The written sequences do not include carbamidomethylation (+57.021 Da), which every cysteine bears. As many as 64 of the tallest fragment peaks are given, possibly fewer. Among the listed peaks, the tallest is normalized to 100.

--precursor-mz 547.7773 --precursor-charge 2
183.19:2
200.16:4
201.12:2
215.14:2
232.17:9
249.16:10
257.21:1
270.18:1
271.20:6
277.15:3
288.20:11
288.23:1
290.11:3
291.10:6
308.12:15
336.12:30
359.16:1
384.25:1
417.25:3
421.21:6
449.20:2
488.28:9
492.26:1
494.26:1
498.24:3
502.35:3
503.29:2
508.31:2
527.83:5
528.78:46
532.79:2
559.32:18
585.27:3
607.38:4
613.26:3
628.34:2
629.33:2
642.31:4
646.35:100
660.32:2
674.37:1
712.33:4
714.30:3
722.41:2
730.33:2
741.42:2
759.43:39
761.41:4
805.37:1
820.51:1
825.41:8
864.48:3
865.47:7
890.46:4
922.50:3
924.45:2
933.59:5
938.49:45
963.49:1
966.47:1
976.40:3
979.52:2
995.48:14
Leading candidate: N[+0.9840]GYISAAELR
Estimated probability: 99%
PTMs: deamidation on N1 | Molecular formula: C47H75N13O17 | Monoisotopic mass: 1093.5404 Da | Matched intensity: 53% | Measured neutral mass: 1093.540 Da
Matched peaks: 288.20: y2, 417.25: y3, 488.28: y4, 559.32: y5, 646.35: y6, 759.43: y7, 922.50: y8, 979.52: y9, 336.12: b3, 449.20: b4, 628.34: y6-H2O, 741.42: y7-H2O, 308.12: a3, 421.21: a4, 201.12: IS internal, 249.16: YI-CO internal, 277.15: YI internal, 359.16: SAAE internal

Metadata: Sample species: Homo sapiens. BT-474 cell lysates digested; full proteome fractionated by hydrophilic strong anion exchange (24 fractions) and phosphopeptides enriched and fractionated (4 fractions); LC-MS/MS on a Q Exactive. Sample conditions: strain: BT-474; material: cultured breast cancer cells; extract: full proteome, hydrophilic strong anion exchange fractionation; fraction: 17. Fragmentation was done with HCD.